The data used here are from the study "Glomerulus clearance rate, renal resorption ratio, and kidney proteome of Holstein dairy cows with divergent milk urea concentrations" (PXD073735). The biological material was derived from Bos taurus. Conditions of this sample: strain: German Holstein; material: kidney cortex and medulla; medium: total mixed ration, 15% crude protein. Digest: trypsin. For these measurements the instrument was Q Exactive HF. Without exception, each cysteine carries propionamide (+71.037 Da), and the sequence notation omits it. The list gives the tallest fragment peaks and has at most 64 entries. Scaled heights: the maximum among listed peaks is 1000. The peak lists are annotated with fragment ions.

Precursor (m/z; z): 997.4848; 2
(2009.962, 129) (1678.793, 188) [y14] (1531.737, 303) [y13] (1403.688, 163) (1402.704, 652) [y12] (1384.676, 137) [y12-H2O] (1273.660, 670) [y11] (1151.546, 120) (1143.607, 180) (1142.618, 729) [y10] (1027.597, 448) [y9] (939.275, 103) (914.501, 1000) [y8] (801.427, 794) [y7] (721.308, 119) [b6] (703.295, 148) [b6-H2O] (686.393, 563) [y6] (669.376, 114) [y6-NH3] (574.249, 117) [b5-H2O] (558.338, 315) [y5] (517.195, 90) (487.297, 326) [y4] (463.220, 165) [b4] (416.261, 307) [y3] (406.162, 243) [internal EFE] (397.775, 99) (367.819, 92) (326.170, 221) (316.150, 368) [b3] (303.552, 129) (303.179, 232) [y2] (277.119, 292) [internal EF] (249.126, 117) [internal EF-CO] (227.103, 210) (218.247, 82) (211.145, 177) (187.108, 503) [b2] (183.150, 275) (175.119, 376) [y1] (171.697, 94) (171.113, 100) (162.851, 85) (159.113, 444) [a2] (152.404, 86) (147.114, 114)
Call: SVEFEEMDILDQAALQR
ID confidence: secure
Mods: none | Elemental formula: C85H136N22O31S | Calculated monoisotopic mass: 1992.9463 Da | Precursor error: +4.4 ppm | Share of listed intensity explained: 79% | Bonds covered: 15 of 16 | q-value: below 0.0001 | Protein: UDP-glucose 4-epimerase (GALE, Q3T105) | Protein positions: 59-75 | Taxon: Bos taurus | Stretches of unproven order: S1-V2